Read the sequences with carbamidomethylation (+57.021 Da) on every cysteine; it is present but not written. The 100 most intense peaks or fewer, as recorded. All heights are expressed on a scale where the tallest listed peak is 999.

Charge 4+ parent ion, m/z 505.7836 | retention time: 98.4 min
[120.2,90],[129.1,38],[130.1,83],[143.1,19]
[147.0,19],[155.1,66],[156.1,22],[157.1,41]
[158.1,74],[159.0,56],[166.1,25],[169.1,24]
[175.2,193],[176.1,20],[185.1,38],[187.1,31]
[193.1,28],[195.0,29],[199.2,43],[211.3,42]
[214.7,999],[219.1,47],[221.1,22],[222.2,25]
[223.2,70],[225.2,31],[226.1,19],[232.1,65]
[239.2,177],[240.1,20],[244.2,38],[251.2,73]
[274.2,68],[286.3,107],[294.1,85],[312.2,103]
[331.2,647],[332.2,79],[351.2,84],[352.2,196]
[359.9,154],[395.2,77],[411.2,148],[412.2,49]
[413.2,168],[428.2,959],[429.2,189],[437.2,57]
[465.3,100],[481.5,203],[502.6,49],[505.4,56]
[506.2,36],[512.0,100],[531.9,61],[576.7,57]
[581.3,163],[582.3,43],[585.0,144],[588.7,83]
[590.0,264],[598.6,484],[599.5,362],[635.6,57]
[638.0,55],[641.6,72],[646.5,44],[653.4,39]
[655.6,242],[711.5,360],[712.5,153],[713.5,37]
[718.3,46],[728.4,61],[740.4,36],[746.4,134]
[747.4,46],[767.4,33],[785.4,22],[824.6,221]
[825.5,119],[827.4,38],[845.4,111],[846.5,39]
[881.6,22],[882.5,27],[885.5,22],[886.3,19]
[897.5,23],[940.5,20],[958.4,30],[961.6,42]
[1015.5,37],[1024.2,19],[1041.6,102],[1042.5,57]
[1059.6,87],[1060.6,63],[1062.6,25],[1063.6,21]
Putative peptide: SSHTWFVLTHLLGLPGVR, very strong
Modified residues: none
Mass error: -0.1 ppm
Cleavages seen: 13 of 17
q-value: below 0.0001
Species: Mycolicibacterium smegmatis
Neutral mass: 2019.105 Da
Marked peaks:
| m/z | ion |
|---|---|
| 214.7 | y4(2+) |
| 428.2 | y4 |
| 331.2 | y3 |
| 598.6 | y6 or b10(2+) |
| 711.5 | y7 |
| 590.0 | b10-18(2+) |
| 655.6 | b11(2+) |
| 824.6 | y8 |
| 481.5 | y9(2+) |
| 175.2 | y1 |
| 429.2 | y4 iso1 |
| 413.2 | b4 |
| 581.3 | b5-18 |
| 712.5 | y7 iso1 |
| 411.2 | y4-17 |
| 746.4 | b6 |
| 825.5 | y8 iso1 |
| 845.4 | b7 |
| 312.2 | b3 |
| 120.2 | F immonium |
| 1059.6 | b9 |
| 294.1 | b3-18 |
| 588.7 | y11(2+) |
| 395.2 | b4-18 |
| 274.2 | y2 |
| 1060.6 | b9 iso1 |
| 728.4 | b6-18 |
| 638.0 | y12(2+) |
| 412.2 | y4-17 iso1 |
| 747.4 | b6 iso1 |
| 582.3 | b5-18 iso1 |
| 961.6 | y9 |
| 846.5 | b7 iso1 |
| 827.4 | b7-18 |
| 740.4 | b13(2+) |
| 1062.6 | y10 |
| 1063.6 | y10 iso1 |

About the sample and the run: The specimen is from Mycolicibacterium smegmatis. Sample details: material: whole cells; medium: Middlebrook 7H9; time: mid-exponential phase (OD600 0.8); genotype: wild type. Digest: trypsin. These spectra were measured on Orbitrap Fusion. Fragments were measured at unit resolution, so match them within 0.5 m/z.